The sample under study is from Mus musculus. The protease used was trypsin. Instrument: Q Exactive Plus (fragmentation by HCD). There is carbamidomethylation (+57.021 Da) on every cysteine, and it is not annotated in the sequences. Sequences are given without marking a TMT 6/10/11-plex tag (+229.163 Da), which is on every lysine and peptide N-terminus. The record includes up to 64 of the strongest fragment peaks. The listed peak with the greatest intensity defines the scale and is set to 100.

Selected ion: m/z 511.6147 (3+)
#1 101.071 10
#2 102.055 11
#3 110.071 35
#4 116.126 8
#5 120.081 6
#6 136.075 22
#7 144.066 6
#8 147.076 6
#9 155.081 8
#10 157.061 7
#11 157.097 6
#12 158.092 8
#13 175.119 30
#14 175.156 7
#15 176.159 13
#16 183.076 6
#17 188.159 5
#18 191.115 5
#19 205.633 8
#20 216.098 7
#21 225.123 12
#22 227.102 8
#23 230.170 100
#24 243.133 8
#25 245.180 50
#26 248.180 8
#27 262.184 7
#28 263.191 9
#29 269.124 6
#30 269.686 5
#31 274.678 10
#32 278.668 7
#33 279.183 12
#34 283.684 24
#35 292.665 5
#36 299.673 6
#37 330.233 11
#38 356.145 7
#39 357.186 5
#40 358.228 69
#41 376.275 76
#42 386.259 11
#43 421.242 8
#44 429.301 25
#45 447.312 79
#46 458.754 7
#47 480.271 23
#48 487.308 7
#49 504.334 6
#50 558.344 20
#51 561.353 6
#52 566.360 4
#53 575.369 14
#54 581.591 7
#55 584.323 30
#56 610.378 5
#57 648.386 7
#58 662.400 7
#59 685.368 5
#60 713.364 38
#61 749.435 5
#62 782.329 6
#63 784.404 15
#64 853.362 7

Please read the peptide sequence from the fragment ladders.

The neutral mass calculated from the precursor m/z 511.6147 and charge 3+ is 1531.822 Da.

y series, read from the C-terminus, beginning at water plus a proton (19.018):
y1 376.275: +357.257 = K(+229.16)
y2 447.312: +71.037 = A
y3 575.369: +128.057 = Q
y4 662.400: +87.031 = S
y5 749.435: +87.035 = S
The gap from the last y ion to the whole peptide (MH+) is 783.39, which corresponds to residues not identified by this step

Take a proton (1.007) as the start and read the b series from the N-terminus:
b1 358.228: +357.221 = Q with the terminal +229.16
b3 584.323: +226.095 = a mass that would fit E + P
b4 713.364: +129.041 = E
b5 784.404: +71.040 = A

Sequence with mass gaps: Q<226.095>EASSQAK.

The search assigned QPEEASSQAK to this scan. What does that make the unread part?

226.095 Da is PE, whose residues add up to 226.095.
Peptide mass: 1531.825 Da (calculated).

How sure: very strong, 99%
Peak identities:
376.28	y1 +K
447.31	y2 +A
575.37	y3 +Q
662.40	y4 +S
749.44	y5 +S
358.23	b1 +Q
584.32	b3 +PE
713.36	b4 +E
784.40	b5 +A
429.30	y2-H2O
558.34	y3-NH3
330.23	a1
685.37	a4
356.15	internal PEE
101.07	immonium Q
102.06	immonium E
230.17	tag ion